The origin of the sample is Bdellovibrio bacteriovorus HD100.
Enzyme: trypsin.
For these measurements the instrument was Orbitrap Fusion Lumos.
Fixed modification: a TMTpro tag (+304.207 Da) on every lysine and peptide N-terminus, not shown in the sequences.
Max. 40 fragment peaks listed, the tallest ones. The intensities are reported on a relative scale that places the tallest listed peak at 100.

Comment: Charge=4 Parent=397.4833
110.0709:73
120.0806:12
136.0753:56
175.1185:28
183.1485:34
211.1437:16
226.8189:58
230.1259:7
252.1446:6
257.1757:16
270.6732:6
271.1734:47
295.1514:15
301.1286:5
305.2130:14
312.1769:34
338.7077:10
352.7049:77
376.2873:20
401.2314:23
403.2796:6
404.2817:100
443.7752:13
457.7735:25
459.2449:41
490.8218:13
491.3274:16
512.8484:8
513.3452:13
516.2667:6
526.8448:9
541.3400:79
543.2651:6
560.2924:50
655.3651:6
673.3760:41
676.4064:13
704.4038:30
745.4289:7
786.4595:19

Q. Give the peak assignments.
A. y1 (175.12), y2 (312.18), y3 (459.24), y3++ (230.13), y4 (560.29), y5 (673.38), y6 (786.46), b1 (404.28), b2 (541.34), b2++ (271.17), b3 (704.40), b3++ (352.70), b4++ (401.23), b5++ (457.77), y2-NH3 (295.15), y4-NH3 (543.27), y5-H2O (655.37), a1 (376.29), a2 (513.35), a3 (676.41), internal PL-CO (183.15), internal PL (211.14), internal HY (301.13), immonium H (110.07), immonium F (120.08), immonium Y (136.08), cleaved tag (305.21)

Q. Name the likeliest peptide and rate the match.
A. VHYPLLTFHR
Match confidence: 99%